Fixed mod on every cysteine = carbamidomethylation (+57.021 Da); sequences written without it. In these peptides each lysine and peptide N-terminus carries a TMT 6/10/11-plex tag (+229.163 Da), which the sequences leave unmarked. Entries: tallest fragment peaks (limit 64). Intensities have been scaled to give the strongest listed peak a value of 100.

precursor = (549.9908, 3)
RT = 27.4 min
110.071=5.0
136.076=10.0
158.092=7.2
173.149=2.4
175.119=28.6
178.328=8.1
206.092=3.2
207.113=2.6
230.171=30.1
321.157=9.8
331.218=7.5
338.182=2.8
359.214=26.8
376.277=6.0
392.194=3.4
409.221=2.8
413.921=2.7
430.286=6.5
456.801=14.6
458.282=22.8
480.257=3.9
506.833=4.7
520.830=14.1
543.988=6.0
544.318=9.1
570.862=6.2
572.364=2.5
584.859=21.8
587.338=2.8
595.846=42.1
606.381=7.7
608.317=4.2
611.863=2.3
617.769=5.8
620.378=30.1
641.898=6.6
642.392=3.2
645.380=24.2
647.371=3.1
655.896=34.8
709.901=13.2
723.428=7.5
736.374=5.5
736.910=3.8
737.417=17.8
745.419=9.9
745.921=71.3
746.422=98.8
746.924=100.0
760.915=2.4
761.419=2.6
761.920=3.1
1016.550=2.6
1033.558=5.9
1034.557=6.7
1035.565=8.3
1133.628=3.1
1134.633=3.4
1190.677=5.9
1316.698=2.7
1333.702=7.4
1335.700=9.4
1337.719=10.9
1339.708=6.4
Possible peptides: {"EVPKQQAAYR": "almost certain, 99%"}
Chemical formula: C68[13C]8H124N18[15N]2O20; Monoisotopic mass: 1646.9510 Da; Explained intensity: 45%; Backbone bonds with an ion: 8 of 9; Species: Homo sapiens; Precursor neutral mass: 1646.951 Da; Order not fixed by the main ion series: P3-K4
Assigned peaks:
| m/z | ion |
|---|---|
| 136.076 | imm(Y) |
| 158.092 | y1-17 |
| 175.119 | y1 |
| 230.171 | intact tag |
| 321.157 | y2-17 |
| 331.218 | a1 |
| 338.182 | y2 |
| 359.214 | b1 |
| 392.194 | y3-17 |
| 409.221 | y3 |
| 430.286 | a2 |
| 456.801 | b4^2 |
| 458.282 | b2 |
| 480.257 | y4 |
| 520.830 | b5^2 |
| 543.988 | precursor-18^3 |
| 544.318 | precursor-17^3 |
| 584.859 | b6^2 |
| 587.338 | y8-17^2 |
| 595.846 | y8^2 |
| 608.317 | y5 |
| 611.863 | b7-17^2 |
| 620.378 | b7^2 |
| 645.380 | y9^2 |
| 655.896 | b8^2 |
| 736.374 | y6 |
| 1190.677 | y8 |

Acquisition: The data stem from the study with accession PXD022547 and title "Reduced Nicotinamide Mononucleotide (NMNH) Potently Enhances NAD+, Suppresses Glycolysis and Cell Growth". Derived from Homo sapiens. The sample: material: cultured cells. Peptides were produced with trypsin as the protease. Spectra from Orbitrap Fusion Lumos, fragmentation method HCD.